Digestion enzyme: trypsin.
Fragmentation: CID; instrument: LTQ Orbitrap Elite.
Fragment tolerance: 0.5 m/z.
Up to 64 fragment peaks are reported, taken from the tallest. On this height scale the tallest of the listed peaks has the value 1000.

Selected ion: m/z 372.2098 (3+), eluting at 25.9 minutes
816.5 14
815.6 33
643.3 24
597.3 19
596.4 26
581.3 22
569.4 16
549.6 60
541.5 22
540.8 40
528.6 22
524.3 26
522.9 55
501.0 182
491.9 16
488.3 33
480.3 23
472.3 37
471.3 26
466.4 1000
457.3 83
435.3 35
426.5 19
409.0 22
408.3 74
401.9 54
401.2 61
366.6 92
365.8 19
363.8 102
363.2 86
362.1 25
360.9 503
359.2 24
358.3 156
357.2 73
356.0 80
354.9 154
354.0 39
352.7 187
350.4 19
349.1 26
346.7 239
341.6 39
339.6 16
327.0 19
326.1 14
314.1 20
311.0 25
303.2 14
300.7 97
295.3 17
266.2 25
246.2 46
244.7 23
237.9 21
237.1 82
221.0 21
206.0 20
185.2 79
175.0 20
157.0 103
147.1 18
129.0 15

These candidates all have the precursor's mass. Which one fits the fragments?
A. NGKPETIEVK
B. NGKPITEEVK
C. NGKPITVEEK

Answer: A

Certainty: 0.99
Matched peaks: 246.2 (y2); 488.3 (y4); 815.6 (y7); 408.3 (y7++); 472.3 (y8++); 501.0 (y9++); 435.3 (b8++); 358.3 (y3-NH3); 471.3 (y4-NH3); 366.6 (p-H2O+++); 359.2 (y3-NH3 M+1); 816.5 (y7 M+1)